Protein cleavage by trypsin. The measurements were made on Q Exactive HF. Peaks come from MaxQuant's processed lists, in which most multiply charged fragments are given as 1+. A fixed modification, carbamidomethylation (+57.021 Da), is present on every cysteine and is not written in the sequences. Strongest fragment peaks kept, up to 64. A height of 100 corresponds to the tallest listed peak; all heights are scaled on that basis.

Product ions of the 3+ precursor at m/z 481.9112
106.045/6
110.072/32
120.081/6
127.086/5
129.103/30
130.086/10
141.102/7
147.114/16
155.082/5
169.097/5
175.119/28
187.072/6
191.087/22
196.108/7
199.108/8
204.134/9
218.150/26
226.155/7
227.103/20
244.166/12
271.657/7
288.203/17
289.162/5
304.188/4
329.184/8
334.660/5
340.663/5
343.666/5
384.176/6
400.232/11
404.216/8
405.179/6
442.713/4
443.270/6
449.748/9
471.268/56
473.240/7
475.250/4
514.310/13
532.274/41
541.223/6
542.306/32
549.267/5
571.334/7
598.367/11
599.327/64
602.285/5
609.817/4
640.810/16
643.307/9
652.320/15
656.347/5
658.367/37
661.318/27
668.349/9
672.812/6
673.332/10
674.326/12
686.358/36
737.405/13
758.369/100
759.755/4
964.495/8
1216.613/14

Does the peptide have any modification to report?
No, none to report.

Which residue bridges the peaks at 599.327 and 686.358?
The gap comes to 87.031. The residue that fits is serine (S), residue mass 87.032.

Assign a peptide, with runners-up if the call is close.
RATAAAGSPEGAGEAK 99%

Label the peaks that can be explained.
y1-H2O (129.103) | y1-NH3 (130.086) | y1 (147.114) | int(EG) (187.072) | int(PE-CO) (199.108) | y2 (218.150) | int(PE) (227.103) | b6^2 (271.657) | y3-H2O (329.184) | b4 (400.232) | y4 (404.216) | y10-H2O^2 (442.713) | a5 (443.270) | b5 (471.268) | y5 (475.250) | a6 (514.310) | y6 (532.274) | int(PEGAGE) (541.223) | b6 (542.306) | b13^2 (549.267) | a7 (571.334) | b7 (599.327) | y7-H2O (643.307) | a8 (658.367) | y7 (661.318) | b8-H2O (668.349) | b8 (686.358) | y8 (758.369)

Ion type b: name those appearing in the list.
b4, b5, b6, b7, b8 and b13.

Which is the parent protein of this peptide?
Transcription termination factor Rho (rho, A0ABY3YY75), residues 148 to 163.